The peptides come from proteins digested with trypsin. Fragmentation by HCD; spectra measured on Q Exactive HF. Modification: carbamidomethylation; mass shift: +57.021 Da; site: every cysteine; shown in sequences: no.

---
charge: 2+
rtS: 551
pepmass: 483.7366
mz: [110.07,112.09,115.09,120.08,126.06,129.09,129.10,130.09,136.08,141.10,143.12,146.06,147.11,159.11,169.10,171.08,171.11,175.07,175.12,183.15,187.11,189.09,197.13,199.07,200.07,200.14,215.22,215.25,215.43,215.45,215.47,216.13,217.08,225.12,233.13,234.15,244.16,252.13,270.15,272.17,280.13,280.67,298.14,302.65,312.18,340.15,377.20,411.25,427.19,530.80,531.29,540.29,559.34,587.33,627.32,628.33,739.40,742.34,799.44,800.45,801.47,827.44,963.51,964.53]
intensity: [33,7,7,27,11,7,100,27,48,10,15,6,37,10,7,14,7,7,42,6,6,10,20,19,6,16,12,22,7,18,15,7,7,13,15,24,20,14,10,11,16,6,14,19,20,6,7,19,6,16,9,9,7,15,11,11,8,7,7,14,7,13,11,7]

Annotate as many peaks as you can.
y1 = 175.12, y2 = 312.18, y3 = 411.25, y4 = 540.29, y5 = 627.32, y6 = 742.34, b2 = 225.12, b3 = 340.15, b4 = 427.19, a2 = 197.13, imm H = 110.07, imm R-NH3 = 112.09

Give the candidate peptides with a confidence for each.
1. (-17.03)-QLDSEVHR (secure, 99%)

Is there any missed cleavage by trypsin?
None were missed.

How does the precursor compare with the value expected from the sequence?
Theoretical m/z 483.7356; mass error +2.1 ppm.

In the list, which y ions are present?
y1, y2, y3, y4, y5 and y6.